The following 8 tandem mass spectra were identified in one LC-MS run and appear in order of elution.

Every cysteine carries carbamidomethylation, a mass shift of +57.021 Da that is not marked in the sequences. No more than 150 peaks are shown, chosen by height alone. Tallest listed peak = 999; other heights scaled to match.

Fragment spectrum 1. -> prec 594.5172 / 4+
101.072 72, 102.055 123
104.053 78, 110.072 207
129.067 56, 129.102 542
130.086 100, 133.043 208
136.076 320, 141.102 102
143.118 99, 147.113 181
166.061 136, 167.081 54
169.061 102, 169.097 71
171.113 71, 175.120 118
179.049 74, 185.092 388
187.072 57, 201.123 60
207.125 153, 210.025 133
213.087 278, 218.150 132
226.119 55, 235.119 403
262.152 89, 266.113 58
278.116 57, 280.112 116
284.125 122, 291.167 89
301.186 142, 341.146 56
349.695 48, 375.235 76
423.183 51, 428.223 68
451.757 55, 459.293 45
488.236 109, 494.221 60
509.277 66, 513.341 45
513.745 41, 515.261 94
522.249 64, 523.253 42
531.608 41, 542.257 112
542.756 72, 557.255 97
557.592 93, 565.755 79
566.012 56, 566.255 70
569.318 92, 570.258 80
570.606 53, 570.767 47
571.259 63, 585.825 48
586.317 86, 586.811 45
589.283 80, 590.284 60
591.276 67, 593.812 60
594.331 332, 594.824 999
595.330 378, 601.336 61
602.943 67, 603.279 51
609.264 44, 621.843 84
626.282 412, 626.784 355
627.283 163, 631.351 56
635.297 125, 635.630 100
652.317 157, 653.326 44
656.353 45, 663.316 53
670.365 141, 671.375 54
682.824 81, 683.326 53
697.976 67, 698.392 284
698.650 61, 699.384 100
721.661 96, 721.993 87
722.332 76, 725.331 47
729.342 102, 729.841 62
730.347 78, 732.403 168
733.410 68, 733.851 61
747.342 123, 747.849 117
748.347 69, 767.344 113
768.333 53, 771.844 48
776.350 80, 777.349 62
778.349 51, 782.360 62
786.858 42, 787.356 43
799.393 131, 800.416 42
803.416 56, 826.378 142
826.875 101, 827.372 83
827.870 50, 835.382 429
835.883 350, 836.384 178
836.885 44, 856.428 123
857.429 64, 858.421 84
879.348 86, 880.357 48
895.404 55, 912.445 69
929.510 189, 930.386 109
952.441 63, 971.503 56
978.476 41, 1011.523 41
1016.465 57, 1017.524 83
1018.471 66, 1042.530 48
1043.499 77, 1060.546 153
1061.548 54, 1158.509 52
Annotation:
mz,ion
129.10,y1-H2O
835.38,y15++
185.09,a2
835.88,y15++ isotope
136.08,Y immonium
213.09,b2
110.07,H immonium
147.11,y1
836.38,y15++ 2nd isotope
652.32,y6
826.38,y15-H2O++
635.30,y17+++
284.13,b3
767.34,y7
729.34,y13++
826.88,y15-H2O++ isotope
130.09,y1-NH3
635.63,y17+++ isotope
557.26,y15+++
721.66,y20+++
515.26,y5
557.59,y15+++ isotope
291.17,y3
721.99,y20+++ isotope
827.37,y15-H2O++ 2nd isotope
730.35,y13++ 2nd isotope
104.05,M immonium
1043.50,y9
722.33,y20+++ 2nd isotope
428.22,y4
602.94,y16+++
697.98,y19+++
522.25,y9++
952.44,y17++
729.84,y13++ isotope
266.11,b3-H2O
341.15,b4
226.12,internal-PAG
895.40,y16-NH3++
1158.51,y10
603.28,y16+++ isotope
423.18,internal-GMPH
827.87,y15-H2O++ 3rd isotope
653.33,y6 isotope
836.89,y15++ 3rd isotope
787.36,y14++ isotope
786.86,y14++
What it could be:
1. DPAGMPHPDGNKDLYDHSHGSK 99%
From protein: Uncharacterized protein (DPMN_027140, A0A9D4LU75)
Location: 506-527
Order taken from the database: D1-P2, G10-K12, L14-Y15, G20-S21
Probably co-isolated: KMGDQAVQLAK [z=2] - y2 218.15, y4 459.29, y9 929.51, b9 971.50, b10 1042.53, y10 1060.55

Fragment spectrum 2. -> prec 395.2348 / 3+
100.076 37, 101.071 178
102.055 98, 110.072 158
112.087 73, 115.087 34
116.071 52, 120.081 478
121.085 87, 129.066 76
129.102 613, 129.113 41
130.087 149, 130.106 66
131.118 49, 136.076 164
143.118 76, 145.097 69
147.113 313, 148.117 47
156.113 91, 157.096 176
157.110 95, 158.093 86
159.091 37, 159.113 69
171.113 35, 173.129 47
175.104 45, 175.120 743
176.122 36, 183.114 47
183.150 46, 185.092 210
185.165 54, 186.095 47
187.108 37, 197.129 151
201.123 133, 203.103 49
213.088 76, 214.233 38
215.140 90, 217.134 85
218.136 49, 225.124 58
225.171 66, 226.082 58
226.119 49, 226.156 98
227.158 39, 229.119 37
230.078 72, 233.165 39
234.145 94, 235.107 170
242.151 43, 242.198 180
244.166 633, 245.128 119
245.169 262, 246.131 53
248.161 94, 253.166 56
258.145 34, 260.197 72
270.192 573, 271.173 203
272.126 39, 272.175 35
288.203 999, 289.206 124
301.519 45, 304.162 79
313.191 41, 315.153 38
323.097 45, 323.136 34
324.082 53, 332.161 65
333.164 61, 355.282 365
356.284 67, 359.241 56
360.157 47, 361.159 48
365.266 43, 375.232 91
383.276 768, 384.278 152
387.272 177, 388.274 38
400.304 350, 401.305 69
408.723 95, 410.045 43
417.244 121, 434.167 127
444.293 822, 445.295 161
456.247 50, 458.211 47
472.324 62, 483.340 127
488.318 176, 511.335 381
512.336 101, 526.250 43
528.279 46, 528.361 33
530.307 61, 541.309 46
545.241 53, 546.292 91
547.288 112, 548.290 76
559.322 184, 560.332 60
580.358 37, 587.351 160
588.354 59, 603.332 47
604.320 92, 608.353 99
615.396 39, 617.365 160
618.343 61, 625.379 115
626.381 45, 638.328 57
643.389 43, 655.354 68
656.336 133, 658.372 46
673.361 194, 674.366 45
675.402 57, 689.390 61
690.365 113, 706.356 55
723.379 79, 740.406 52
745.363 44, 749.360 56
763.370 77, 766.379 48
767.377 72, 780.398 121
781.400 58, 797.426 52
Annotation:
mz,ion
288.20,y2
444.29,y4
383.28,b3
175.12,y1
129.10,internal-GV-CO
270.19,b2
511.34,b4
355.28,a3
271.17,y2-NH3
673.36,y6
559.32,y5
242.20,a2
101.07,Q immonium
387.27,y3
157.10,internal-GV
445.30,y4 isotope
384.28,b3 isotope
656.34,y6-NH3
483.34,a4
289.21,y2 isotope
780.40,b7-NH3
625.38,b5
512.34,b4 isotope
608.35,b5-NH3
157.11,y1-H2O
158.09,y1-NH3
723.38,b6-NH3
112.09,R-NH3 immonium
230.08,internal-ND
655.35,y6-H2O
356.28,a3 isotope
130.11,internal-GV-CO isotope
781.40,b7-NH3 isotope
253.17,b2-NH3
740.41,b6
797.43,b7
541.31,y5-H2O
626.38,b5 isotope
674.37,y6 isotope
365.27,b3-H2O
242.15,internal-LQ
313.19,b5++
129.11,a1
272.13,internal-DGV
388.27,y3 isotope
176.12,y1 isotope
272.18,y2-NH3 isotope
What it could be:
1. RLLQNDGVIR 99%
From protein: Alpha-galactosidase (DPMN_113170, A0A9D4KHH6)
Location: 294-303
Order taken from the database: R1-L2

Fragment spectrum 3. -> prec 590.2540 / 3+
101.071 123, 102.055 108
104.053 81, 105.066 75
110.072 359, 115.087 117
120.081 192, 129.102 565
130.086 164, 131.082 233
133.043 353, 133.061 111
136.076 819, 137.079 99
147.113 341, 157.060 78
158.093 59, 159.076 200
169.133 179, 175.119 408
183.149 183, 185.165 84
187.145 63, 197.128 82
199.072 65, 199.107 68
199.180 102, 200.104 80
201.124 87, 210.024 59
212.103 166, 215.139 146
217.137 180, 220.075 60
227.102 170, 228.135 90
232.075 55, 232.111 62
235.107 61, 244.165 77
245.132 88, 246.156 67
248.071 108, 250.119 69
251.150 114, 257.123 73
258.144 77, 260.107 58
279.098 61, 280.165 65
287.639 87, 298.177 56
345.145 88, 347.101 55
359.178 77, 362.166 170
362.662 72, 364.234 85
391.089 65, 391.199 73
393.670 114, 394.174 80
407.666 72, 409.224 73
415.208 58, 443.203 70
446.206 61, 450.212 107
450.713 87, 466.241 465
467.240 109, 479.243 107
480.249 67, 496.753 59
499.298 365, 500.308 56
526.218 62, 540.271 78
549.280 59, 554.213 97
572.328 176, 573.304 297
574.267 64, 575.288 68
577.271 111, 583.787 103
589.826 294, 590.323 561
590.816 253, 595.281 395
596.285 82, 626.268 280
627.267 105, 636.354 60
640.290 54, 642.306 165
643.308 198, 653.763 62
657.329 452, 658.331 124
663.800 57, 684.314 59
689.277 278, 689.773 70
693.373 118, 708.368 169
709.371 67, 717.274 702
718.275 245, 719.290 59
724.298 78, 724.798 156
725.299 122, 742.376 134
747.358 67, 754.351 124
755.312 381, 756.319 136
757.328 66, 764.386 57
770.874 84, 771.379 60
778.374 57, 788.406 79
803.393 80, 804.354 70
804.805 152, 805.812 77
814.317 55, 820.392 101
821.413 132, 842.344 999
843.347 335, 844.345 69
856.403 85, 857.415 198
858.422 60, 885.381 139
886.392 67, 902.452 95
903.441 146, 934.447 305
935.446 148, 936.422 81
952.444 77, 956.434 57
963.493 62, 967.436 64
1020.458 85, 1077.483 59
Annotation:
mz,ion
842.34,y7
136.08,Y immonium
717.27,b7
466.24,y4
175.12,y1
595.28,y5
755.31,y6
110.07,H immonium
133.04,C(cam) immonium
843.35,y7 isotope
626.27,y11-H2O++
689.28,a7
718.28,b7 isotope
756.32,y6 isotope
577.27,y5-H2O
467.24,y4 isotope
102.06,E immonium
137.08,Y immonium isotope
596.29,y5 isotope
409.22,y3
407.67,b8++
443.20,b4
844.35,y7 2nd isotope
246.16,y2
757.33,y6 2nd isotope
280.17,internal-PLS-H2O
235.11,b2
158.09,y1-NH3
415.21,a4
298.18,internal-PLS
347.10,internal-CEG
What it could be:
1. YAAHGGCPLSCEGYAR 99%
From protein: lysozyme (DPMN_007387, A0A9D4MT67)
Location: 185-200
Order taken from the database: Y1-A2, A3-H4, G5-C7

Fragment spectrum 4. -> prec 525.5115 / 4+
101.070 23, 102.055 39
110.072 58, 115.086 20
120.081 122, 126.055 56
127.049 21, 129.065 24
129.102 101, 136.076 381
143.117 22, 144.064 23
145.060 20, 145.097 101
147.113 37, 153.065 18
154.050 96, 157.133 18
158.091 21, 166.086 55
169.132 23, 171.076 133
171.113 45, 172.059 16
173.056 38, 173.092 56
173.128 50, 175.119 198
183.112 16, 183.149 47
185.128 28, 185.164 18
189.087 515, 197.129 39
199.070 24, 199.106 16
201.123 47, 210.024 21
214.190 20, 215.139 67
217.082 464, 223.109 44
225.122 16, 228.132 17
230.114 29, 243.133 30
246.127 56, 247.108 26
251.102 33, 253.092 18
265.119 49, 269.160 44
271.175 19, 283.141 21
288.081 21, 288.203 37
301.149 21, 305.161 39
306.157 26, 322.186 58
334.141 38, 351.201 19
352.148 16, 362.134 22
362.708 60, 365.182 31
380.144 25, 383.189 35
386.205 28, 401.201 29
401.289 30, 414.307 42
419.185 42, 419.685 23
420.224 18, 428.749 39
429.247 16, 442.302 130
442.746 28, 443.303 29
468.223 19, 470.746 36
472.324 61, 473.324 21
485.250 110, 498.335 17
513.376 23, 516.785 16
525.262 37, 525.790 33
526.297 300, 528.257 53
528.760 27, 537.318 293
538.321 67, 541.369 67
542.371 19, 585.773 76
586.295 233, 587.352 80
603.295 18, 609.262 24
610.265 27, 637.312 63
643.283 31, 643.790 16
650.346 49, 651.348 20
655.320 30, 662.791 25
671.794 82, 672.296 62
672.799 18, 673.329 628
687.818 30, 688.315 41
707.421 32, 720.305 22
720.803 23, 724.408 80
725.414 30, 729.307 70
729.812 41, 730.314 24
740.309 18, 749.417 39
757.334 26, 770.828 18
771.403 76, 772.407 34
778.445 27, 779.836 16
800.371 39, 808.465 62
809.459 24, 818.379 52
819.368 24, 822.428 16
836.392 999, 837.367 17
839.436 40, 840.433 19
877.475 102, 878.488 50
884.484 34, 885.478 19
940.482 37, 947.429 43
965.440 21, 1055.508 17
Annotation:
mz,ion
175.12,y1
442.30,b4
671.79,y12++
724.41,y6
587.35,y5
585.77,y10++
729.31,y13++
541.37,b5
672.30,y12++ isotope
472.32,y4
362.71,y6++
110.07,H immonium
528.26,y9++
414.31,a4
729.81,y13++ isotope
688.32,b13++
839.44,y7
940.48,y8
288.20,y2
470.75,y8++
643.28,y11++
725.41,y6 isotope
401.29,y3
443.30,b4 isotope
528.76,y9++ isotope
662.79,y12-H2O++
730.31,y13++ 2nd isotope
513.38,a5
720.80,y13-NH3++
720.31,y13-H2O++
158.09,y1-NH3
473.32,y4 isotope
214.19,a2
840.43,y7 isotope
271.18,y2-NH3
542.37,b5 isotope
420.22,y7++
672.80,y12++ 2nd isotope
770.83,y14-H2O++
1055.51,y9
779.84,y14++
643.79,y11++ isotope
What it could be:
1. KITVVTDGDDDTDHDALLR 99%
Order taken from the database: K1-V4

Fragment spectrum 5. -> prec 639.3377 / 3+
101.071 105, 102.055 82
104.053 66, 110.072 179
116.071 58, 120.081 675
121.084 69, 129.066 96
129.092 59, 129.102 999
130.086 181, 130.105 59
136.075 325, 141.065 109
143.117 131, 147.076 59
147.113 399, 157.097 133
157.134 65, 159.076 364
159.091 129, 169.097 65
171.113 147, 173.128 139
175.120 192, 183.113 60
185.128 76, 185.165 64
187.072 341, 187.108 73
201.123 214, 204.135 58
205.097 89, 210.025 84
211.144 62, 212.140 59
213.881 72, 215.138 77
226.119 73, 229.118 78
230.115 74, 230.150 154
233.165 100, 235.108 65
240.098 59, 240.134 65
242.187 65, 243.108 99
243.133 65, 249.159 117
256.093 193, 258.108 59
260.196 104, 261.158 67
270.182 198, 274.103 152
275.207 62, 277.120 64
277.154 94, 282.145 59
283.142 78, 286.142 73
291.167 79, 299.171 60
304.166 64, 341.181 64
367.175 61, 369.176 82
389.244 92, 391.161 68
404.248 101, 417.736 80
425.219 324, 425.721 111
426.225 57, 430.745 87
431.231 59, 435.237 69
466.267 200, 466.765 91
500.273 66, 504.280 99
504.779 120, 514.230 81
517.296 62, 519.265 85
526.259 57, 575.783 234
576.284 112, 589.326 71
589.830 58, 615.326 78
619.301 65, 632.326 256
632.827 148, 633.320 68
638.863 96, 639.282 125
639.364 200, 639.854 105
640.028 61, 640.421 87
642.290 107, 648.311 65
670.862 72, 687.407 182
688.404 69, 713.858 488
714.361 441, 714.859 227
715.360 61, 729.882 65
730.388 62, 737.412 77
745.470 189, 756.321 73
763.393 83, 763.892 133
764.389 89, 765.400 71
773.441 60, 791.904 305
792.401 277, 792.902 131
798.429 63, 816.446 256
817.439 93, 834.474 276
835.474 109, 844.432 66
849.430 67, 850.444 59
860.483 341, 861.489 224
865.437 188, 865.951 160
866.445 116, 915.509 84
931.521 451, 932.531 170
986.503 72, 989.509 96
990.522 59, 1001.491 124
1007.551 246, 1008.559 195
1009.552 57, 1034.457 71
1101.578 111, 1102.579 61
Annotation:
mz,ion
129.10,y1-H2O
120.08,F immonium
931.52,y9
147.11,y1
834.47,y8
816.45,y8-H2O
466.27,y9++
130.09,y1-NH3
932.53,y9 isotope
230.15,b2
159.09,W immonium
835.47,y8 isotope
642.29,internal-PTWEQ
101.07,Q immonium
404.25,y4
817.44,y8-NH3
466.77,y9++ isotope
102.06,E immonium
514.23,internal-PTWE
417.74,y8++
291.17,y3
737.41,y7
187.11,y2-NH3
121.08,F immonium isotope
633.32,parent-H2O+++
282.15,internal-PPS
212.14,b2-H2O
130.11,y1-H2O isotope
431.23,internal-PSFV
204.14,y2
What it could be:
1. TKPTWEQNPPSFVLSGK 90%
From protein: Uncharacterized protein (DPMN_184682, A0A9D4DJK7)
Location: 34-50
Order taken from the database: T1-K2, P3-N8, S11-V13

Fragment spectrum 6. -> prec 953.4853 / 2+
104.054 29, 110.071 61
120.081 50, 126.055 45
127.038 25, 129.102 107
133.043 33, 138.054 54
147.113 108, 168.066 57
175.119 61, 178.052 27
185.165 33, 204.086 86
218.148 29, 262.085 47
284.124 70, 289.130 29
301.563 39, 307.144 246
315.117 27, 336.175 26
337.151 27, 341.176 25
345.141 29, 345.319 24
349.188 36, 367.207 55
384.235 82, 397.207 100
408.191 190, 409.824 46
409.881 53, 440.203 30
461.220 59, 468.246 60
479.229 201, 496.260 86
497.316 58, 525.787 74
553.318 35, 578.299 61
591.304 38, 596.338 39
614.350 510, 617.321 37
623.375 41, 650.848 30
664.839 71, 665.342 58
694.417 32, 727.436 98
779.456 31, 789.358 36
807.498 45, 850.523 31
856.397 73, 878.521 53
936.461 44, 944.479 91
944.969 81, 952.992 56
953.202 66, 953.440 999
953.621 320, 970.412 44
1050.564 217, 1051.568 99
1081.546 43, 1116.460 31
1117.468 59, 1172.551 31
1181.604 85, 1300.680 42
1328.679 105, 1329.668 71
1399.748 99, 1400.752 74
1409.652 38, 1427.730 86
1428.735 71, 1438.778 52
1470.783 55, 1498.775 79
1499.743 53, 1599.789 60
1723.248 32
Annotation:
mz,ion
307.14,y2
1050.56,b11
479.23,y4
408.19,y3
147.11,y1
129.10,y1-H2O
1328.68,b13
1399.75,a14
1051.57,b11 isotope
944.48,parent-H2O++
1427.73,b14
1181.60,b12
384.24,b3
944.97,parent-NH3++
1498.78,b15
1400.75,a14 isotope
525.79,b11++
856.40,y7
664.84,b13++
1428.74,b14 isotope
578.30,y5
461.22,y4-H2O
665.34,b13++ isotope
497.32,b4
367.21,b3-NH3
1470.78,a15
878.52,b9
120.08,F immonium
262.09,internal-TC
1300.68,a13
591.30,b12++
1409.65,y14
133.04,C(cam) immonium
850.52,a9
779.46,b8
289.13,y2-H2O
104.05,M immonium
What it could be:
1. LNRLPAGGVGDMFVATCK 99%
From protein: Large ribosomal subunit protein uL14 (DPMN_058210, A0A9D4C1P8)
Location: 49-66
Order taken from the database: L1-R3, P5-G8, G10-D11

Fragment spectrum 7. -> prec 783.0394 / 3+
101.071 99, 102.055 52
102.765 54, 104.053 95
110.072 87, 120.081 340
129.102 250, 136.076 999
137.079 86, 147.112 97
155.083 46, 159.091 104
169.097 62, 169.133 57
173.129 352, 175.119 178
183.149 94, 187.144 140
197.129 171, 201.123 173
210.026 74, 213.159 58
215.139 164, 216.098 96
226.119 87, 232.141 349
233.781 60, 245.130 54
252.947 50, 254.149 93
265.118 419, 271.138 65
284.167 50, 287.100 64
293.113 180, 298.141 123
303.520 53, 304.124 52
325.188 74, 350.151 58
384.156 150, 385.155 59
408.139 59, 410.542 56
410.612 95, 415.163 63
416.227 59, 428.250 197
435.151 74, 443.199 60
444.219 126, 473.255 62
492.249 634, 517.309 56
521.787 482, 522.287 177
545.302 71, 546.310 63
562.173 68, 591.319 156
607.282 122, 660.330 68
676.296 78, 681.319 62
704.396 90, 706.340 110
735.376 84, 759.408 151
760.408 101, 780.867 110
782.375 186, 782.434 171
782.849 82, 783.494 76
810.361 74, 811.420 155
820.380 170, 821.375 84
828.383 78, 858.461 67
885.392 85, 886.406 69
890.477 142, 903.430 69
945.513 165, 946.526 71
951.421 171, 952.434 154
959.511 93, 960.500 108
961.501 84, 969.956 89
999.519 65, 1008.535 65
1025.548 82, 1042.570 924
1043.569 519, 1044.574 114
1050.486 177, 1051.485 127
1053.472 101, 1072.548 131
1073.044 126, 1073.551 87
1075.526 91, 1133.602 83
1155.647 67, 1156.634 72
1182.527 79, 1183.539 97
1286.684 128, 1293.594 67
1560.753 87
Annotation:
mz,ion
136.08,Y immonium
1042.57,y9
1043.57,y9 isotope
521.79,y9++
265.12,a2
232.14,y2
293.11,b2
175.12,y1
522.29,y9++ isotope
945.51,y8
384.16,internal-GYY
1286.68,y11
444.22,y4
607.28,y5
1044.57,y9 2nd isotope
104.05,M immonium
137.08,Y immonium isotope
735.38,y6
1025.55,y9-NH3
562.17,b5-NH3
1155.65,y10
271.14,internal-NGV
287.10,internal-DNG
473.26,y8++
408.14,b3
385.16,internal-GYY isotope
416.23,y7-NH3++
102.06,E immonium
What it could be:
1. YEDNGVGYYMLPPIKYPDGR 99%
From protein: FAD dependent oxidoreductase domain-containing protein (DPMN_115864, A0A9D4KN95)
Location: 273-292
Order taken from the database: Y1-E2, N4-Y9, P13-I14, P17-D18

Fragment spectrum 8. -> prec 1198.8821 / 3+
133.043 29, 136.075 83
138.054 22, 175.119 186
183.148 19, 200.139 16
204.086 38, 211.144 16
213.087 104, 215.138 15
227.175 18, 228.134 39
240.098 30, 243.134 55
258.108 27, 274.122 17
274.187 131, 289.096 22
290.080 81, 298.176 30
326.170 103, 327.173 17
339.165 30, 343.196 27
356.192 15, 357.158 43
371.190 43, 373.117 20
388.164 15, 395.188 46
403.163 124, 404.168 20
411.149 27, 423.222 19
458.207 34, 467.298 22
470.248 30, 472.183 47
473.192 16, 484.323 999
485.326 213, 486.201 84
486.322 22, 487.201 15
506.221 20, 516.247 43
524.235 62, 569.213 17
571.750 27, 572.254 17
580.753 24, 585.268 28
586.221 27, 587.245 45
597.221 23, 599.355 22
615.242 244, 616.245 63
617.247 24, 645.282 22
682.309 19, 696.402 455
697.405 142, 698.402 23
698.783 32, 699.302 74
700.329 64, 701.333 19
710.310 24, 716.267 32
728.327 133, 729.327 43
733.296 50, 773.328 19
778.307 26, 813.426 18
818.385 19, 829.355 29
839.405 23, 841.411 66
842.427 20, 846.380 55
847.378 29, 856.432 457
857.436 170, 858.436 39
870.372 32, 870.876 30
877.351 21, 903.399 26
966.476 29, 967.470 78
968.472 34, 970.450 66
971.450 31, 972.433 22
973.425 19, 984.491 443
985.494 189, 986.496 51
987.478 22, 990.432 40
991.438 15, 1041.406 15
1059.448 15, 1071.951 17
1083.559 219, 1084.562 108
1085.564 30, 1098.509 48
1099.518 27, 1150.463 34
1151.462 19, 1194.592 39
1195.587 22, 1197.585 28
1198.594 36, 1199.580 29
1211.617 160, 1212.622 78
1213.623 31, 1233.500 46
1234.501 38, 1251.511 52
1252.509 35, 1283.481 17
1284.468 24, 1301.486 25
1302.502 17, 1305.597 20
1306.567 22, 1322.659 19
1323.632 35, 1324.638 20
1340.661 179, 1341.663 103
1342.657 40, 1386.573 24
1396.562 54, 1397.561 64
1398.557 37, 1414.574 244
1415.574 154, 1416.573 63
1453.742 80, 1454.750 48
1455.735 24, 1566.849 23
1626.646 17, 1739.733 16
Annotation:
mz,ion
484.32,y4
856.43,y7
696.40,y6
984.49,y8
615.24,internal-PDLCE
1414.57,b12
1083.56,y9
485.33,y4 isotope
985.49,y8 isotope
175.12,y1
1340.66,y11
857.44,y7 isotope
1211.62,y10
1415.57,b12 isotope
697.41,y6 isotope
728.33,internal-PDLCEL
274.19,y2
403.16,internal-LCE
1084.56,y9 isotope
213.09,internal-PD
326.17,internal-PDL
1341.66,y11 isotope
486.20,internal-PDLC
136.08,Y immonium
290.08,internal-CE
1453.74,y12
1212.62,y10 isotope
967.47,y8-NH3
1397.56,b12-H2O isotope
1416.57,b12 2nd isotope
616.25,internal-PDLCE isotope
243.13,internal-EL
846.38,b7
1396.56,b12-H2O
1251.51,b11
986.50,y8 2nd isotope
733.30,internal-PCVDNF
1454.75,y12 isotope
472.18,internal-PCVD
1233.50,b11-H2O
357.16,internal-PCV
729.33,internal-PDLCEL isotope
516.25,internal-LCEL
371.19,internal-LEQ
1342.66,y11 2nd isotope
990.43,b9
228.13,internal-QV
858.44,y7 2nd isotope
1194.59,y10-NH3
1234.50,b11-H2O isotope
1398.56,b12-H2O 2nd isotope
1252.51,b11 isotope
1323.63,y11-NH3
1150.46,b10
968.47,y8-NH3 isotope
1213.62,y10 2nd isotope
240.10,internal-EQ-H2O
1085.56,y9 2nd isotope
966.48,y8-H2O
829.36,b7-NH3
133.04,C(cam) immonium
847.38,b7 isotope
585.27,b5
258.11,internal-EQ
903.40,b8
1386.57,a12
617.25,internal-PDLCE 2nd isotope
698.40,y6 2nd isotope
839.41,y7-NH3
467.30,y4-NH3
599.36,y5
289.10,internal-QC
1195.59,y10-NH3 isotope
1324.64,y11-NH3 isotope
373.12,internal-CPD
404.17,internal-LCE isotope
818.39,a7
1151.46,b10 isotope
183.15,a2
1322.66,y11-H2O
423.22,internal-PDPI
227.18,internal-LL
1626.65,b14
274.12,internal-LC
327.17,internal-PDL isotope
200.14,internal-QV-CO
1739.73,b15
211.14,b2
215.14,internal-EL-CO
991.44,b9 isotope
388.16,internal-VQC
356.19,internal-QVQ
487.20,internal-PDLC isotope
What it could be:
1. LPCVDNFGSCTYPDLCELLEQVQCPDPIVR 99%
From protein: MD-2-related lipid-recognition domain-containing protein (DPMN_108050, A0A9D4K851)
Location: 123-152
Order taken from the database: L1-P2, C3-D5, N6-F7, P13-D14, C16-L18, P27-I28

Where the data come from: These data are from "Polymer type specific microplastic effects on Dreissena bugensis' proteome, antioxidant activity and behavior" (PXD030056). Sample organism: Dreissena rostriformis bugensis. Sample details: material: digestive gland. Digestion protease: trypsin. Recorded on Q Exactive HF-X.